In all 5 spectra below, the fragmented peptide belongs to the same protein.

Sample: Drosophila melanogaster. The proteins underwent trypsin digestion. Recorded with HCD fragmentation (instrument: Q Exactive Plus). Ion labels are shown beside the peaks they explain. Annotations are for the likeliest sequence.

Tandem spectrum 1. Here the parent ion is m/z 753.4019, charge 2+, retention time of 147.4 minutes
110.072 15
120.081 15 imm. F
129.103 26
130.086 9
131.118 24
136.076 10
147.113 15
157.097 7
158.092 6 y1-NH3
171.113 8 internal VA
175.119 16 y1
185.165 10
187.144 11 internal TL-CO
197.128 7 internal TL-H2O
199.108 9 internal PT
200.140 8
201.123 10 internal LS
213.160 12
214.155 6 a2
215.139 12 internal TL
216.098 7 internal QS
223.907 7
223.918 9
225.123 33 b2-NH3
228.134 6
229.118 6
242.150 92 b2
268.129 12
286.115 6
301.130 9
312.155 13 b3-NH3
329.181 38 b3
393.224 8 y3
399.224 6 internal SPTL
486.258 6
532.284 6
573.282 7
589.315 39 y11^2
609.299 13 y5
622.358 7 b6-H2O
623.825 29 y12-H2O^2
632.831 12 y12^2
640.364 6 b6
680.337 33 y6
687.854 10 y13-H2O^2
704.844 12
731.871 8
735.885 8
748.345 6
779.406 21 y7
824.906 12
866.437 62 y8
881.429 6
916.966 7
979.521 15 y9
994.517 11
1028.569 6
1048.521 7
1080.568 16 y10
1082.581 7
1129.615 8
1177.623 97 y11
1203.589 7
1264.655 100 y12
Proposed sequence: LQSPTLSVASEAFR
ID confidence: 99%

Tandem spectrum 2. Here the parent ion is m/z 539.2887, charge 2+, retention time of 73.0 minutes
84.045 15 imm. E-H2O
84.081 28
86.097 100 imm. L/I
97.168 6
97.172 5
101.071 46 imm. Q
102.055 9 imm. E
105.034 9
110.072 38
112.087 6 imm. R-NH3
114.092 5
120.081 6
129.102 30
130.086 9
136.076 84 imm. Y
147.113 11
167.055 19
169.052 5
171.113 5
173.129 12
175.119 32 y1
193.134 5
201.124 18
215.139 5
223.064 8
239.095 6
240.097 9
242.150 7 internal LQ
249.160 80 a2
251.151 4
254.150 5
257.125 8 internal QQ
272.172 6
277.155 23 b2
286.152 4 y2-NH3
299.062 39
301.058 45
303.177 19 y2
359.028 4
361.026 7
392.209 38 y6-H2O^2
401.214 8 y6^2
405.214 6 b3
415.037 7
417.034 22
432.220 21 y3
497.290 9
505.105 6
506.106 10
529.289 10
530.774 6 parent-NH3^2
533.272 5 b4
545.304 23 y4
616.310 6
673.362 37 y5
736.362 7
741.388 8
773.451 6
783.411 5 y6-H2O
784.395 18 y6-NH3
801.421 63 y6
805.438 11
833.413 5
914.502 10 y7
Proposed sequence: YLQQLEQR
ID confidence: 99%

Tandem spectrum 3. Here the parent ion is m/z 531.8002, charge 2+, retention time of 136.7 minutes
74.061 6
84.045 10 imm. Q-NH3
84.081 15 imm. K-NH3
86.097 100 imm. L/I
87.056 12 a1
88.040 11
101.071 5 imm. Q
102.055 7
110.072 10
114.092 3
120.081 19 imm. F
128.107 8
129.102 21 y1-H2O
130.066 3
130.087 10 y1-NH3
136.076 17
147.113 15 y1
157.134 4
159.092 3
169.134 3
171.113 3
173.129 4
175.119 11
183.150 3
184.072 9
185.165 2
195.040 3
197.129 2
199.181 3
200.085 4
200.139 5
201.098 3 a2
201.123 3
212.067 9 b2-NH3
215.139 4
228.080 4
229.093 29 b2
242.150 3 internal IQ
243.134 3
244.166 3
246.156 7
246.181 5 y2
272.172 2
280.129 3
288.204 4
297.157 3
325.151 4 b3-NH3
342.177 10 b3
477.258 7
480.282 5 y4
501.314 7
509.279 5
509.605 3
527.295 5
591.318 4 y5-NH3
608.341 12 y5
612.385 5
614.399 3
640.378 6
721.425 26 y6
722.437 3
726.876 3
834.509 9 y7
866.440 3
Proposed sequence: NNIIQSFVK
ID confidence: 99%

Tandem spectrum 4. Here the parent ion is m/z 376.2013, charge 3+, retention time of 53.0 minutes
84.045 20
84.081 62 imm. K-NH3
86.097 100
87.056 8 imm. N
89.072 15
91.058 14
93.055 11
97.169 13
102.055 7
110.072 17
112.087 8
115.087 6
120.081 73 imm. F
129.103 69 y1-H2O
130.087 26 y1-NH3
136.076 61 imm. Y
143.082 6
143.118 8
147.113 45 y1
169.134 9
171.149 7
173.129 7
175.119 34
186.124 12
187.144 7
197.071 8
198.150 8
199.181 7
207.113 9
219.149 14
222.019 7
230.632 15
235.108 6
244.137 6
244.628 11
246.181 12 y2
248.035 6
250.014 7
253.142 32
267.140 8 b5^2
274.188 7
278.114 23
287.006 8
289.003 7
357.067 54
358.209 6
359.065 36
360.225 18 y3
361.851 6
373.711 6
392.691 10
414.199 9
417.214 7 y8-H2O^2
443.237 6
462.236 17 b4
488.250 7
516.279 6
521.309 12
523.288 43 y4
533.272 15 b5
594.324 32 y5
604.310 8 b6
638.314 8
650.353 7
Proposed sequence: FKDAAAYNVK
ID confidence: 99%

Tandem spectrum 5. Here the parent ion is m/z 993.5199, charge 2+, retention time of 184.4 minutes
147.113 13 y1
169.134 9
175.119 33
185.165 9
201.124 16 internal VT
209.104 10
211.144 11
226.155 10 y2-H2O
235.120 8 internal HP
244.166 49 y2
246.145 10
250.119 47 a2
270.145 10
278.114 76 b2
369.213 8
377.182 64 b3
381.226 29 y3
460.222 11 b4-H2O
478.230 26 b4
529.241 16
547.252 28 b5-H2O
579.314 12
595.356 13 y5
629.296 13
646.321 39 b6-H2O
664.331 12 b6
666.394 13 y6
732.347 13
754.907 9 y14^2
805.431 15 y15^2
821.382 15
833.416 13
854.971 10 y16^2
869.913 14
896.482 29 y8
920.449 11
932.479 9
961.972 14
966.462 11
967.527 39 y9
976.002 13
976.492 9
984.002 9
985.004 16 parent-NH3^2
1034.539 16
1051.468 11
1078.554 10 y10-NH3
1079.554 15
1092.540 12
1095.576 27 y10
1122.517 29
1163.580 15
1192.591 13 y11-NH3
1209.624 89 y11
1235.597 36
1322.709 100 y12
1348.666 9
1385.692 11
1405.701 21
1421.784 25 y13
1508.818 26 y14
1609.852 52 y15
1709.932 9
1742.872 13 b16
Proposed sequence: NYVTSVINQATEATLHPK
ID confidence: 99%

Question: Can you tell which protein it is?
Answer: Conserved oligomeric Golgi complex subunit 3 (Cog3, Q961G1).

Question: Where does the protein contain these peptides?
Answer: YLQQLEQR (117-124), LQSPTLSVASEAFR (197-210), FKDAAAYNVK (229-238), NYVTSVINQATEATLHPK (252-269), NNIIQSFVK (781-789).

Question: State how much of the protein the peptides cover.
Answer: That is 59 of 905 residues, so 7%.